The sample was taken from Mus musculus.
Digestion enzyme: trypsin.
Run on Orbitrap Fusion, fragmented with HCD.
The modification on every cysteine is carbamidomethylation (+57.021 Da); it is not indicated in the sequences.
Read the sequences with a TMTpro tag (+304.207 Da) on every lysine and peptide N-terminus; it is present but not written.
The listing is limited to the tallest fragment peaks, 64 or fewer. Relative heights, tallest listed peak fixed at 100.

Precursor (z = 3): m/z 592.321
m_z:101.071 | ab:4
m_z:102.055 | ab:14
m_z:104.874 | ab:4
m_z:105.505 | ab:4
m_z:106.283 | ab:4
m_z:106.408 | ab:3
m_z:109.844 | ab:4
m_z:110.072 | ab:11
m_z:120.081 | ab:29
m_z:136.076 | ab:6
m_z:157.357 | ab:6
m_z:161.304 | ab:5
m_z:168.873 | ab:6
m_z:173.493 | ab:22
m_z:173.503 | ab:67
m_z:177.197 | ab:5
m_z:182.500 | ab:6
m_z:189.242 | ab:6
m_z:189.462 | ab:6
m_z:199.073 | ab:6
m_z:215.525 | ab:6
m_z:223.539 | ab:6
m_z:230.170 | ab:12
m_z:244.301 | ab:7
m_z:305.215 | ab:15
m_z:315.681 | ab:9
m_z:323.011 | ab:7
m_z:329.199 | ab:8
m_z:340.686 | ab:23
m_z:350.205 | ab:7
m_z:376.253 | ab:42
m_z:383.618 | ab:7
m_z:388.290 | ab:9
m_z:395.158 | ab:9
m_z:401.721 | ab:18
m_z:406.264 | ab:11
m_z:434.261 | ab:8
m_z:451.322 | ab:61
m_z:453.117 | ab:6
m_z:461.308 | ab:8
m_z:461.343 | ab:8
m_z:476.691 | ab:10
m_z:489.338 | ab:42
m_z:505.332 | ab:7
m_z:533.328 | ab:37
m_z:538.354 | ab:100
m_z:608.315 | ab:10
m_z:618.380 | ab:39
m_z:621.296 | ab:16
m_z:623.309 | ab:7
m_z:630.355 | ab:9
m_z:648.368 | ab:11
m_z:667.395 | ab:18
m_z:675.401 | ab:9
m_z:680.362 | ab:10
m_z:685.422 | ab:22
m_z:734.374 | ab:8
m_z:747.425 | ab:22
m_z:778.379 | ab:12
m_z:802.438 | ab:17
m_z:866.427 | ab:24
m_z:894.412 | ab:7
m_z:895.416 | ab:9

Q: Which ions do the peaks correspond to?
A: immonium E = 102.055 | cleaved tag = 305.215 | a1 = 406.264 | b1 = 434.261 | y1 = 451.322 | a2 = 505.332 | b2 = 533.328 | y2 = 538.354 | y3 = 667.395 | b3 = 680.362 | b5 = 866.427

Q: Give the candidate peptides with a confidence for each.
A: {"EVM[Oxidation]ADLEESK": "confident"}

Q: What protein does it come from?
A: AMP deaminase 2 (Ampd2, Q9DBT5), residues 470 to 479.

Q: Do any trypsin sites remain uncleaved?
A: Zero.

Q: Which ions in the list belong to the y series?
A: y1, y2 and y3.

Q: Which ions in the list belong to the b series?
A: b1, b2, b3 and b5.